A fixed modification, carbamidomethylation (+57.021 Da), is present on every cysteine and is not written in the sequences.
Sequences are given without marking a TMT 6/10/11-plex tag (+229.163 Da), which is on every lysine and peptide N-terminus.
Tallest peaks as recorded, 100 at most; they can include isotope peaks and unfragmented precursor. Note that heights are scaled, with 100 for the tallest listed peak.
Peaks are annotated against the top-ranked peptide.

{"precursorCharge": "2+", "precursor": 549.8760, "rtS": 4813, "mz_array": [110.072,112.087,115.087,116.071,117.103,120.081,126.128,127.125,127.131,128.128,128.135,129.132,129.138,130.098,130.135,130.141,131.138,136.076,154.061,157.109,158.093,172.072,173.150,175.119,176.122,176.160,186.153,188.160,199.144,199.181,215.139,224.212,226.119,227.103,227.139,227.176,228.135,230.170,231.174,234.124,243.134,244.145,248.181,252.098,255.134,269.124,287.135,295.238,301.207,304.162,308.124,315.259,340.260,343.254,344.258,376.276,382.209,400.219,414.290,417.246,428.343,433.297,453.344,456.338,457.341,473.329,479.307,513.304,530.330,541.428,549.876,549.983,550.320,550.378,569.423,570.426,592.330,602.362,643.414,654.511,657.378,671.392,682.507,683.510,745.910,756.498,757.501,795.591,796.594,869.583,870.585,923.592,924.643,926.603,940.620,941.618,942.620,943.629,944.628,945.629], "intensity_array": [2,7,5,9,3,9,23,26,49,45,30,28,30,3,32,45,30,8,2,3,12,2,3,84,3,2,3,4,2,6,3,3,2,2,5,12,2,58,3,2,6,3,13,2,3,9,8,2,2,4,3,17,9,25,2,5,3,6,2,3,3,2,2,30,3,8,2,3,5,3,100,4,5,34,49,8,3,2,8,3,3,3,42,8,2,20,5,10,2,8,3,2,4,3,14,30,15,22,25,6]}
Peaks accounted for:
175.119,y1
304.162,y2
417.246,y3
530.330,y4
643.414,y5
756.498,y6
343.254,b1
456.338,b2
569.423,b3
682.507,b4
795.591,b5
157.109,y1-H2O
158.093,y1-NH3
287.135,y2-NH3
400.219,y3-NH3
513.304,y4-NH3
315.259,a1
428.343,a2
541.428,a3
654.511,a4
549.876,precursor(2+)
199.181,internal-LL-CO
215.139,internal-LE-CO
227.176,internal-LL
243.134,internal-LE
340.260,internal-LLL
453.344,internal-LLLL
112.087,immonium R-NH3
230.170,whole tag
126.128,tag reporter
127.125,tag reporter
127.131,tag reporter
128.128,tag reporter
128.135,tag reporter
129.132,tag reporter
129.138,tag reporter
130.135,tag reporter
130.141,tag reporter
131.138,tag reporter
176.122,y1 M+1
231.174,whole tag M+1
344.258,b1 M+1
457.341,b2 M+1
550.378,precursor(2+) M+1
570.426,b3 M+1
683.510,b4 M+1
757.501,y6 M+1
796.594,b5 M+1
Candidate peptides: {"ILLLLER": "99%"}
Calculated monoisotopic mass: 1097.7375 Da
Precursor mass error: -0.1 ppm
Bond coverage: 6 of 6
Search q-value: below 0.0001
Taxon: Synechococcus elongatus
Order not shown by the fragments: none

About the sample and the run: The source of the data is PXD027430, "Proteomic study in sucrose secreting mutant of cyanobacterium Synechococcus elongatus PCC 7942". The sample was prepared from Synechococcus elongatus PCC 7942 = FACHB-805. Experimental condition: strain: PCC 7942. Protease: trypsin. Spectrometer: Q Exactive HF.